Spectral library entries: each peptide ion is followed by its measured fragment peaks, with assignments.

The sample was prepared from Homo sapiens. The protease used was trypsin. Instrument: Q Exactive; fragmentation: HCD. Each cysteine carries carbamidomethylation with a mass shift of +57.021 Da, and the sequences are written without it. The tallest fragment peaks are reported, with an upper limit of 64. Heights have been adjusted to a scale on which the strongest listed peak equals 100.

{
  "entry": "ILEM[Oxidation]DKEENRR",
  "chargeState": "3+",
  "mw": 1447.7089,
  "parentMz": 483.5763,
  "mass": [120.082, 128.108, 129.066, 129.103, 130.087, 136.076, 147.113, 155.082, 158.093, 167.082, 169.097, 169.135, 171.077, 173.130, 175.120, 197.129, 199.181, 204.135, 207.114, 215.140, 223.136, 226.120, 226.156, 227.177, 243.134, 244.166, 266.125, 272.173, 402.181, 413.223, 416.226, 438.243, 440.236, 442.637, 445.883, 473.739, 499.298, 512.296, 515.261, 518.274, 529.032, 530.337, 536.769, 542.299, 542.800, 547.255, 551.789, 570.773, 578.296, 579.780, 589.308, 595.276, 601.319, 602.775, 611.779, 627.360, 627.810, 636.323, 640.351, 648.857, 659.377, 668.317, 811.445, 1053.555],
  "rel_int": [29, 23, 6, 100, 21, 44, 20, 6, 13, 10, 5, 7, 6, 5, 74, 11, 62, 10, 5, 17, 5, 20, 7, 15, 6, 22, 11, 6, 6, 6, 77, 11, 15, 5, 12, 20, 12, 6, 30, 12, 6, 5, 6, 10, 19, 22, 5, 21, 12, 92, 6, 5, 5, 15, 42, 6, 5, 73, 18, 18, 12, 36, 22, 6],
  "annotation": ["", "", "", "", "", "", "", "", "y1-NH3", "", "", "", "", "", "y1", "", "a2", "", "", "", "y3 2+", "", "", "b2", "", "", "", "", "", "", "y6 2+", "", "", "", "y10 3+", "y7 2+", "", "", "y8-CH4SO 2+", "", "", "", "", "", "", "y8 2+", "", "", "", "y9-CH4SO 2+", "", "", "", "y9-H2O 2+", "y9 2+", "", "", "y10-CH4SO 2+", "", "", "", "y10 2+", "", ""]
}
Confidence: strong, 90%

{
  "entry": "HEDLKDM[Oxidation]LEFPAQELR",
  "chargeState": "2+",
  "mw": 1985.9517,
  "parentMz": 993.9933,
  "mass": [129.103, 136.076, 147.112, 175.120, 183.149, 194.092, 198.087, 239.115, 249.099, 267.110, 288.204, 339.167, 364.127, 382.137, 397.207, 417.245, 467.227, 495.223, 496.219, 545.302, 623.316, 696.364, 713.397, 720.332, 738.340, 821.375, 828.925, 860.465, 862.451, 885.383, 893.449, 934.464, 952.976, 953.478, 961.986, 976.495, 984.973, 985.486, 989.509, 1063.510, 1064.500, 1102.587, 1127.507, 1185.630, 1187.615, 1210.579, 1249.650, 1250.624, 1274.589, 1275.565, 1282.744, 1300.656, 1364.663, 1370.701, 1428.758, 1492.750, 1493.728, 1541.832, 1605.856, 1606.816, 1656.880, 1657.856, 1720.848, 1721.885],
  "rel_int": [30, 8, 7, 25, 8, 7, 6, 20, 18, 62, 29, 13, 28, 63, 7, 9, 16, 34, 8, 6, 20, 6, 63, 15, 16, 9, 6, 51, 7, 6, 7, 8, 10, 15, 100, 9, 13, 20, 28, 13, 7, 23, 9, 34, 7, 13, 10, 13, 12, 8, 13, 44, 24, 6, 19, 11, 9, 14, 10, 9, 18, 14, 8, 11],
  "annotation": ["", "", "", "y1", "", "", "", "a2", "b2-H2O", "b2", "y2", "", "b3-H2O", "b3", "", "y3", "a4", "b4", "", "y4", "b5", "y6-NH3", "y6", "b6-H2O", "b6", "", "", "y7", "", "b7", "", "b8-CH4SO", "", "", "p-CH4SO 2+", "", "p-H2O 2+", "p-NH3 2+", "y8", "b9-CH4SO", "", "y9", "b9", "y10-CH4SO", "", "b10-CH4SO", "", "", "b10", "", "", "y11-CH4SO", "y11", "", "y12-CH4SO", "y12", "", "y13-CH4SO", "", "", "", "", "y14", ""]
}
Confidence: very strong, 99%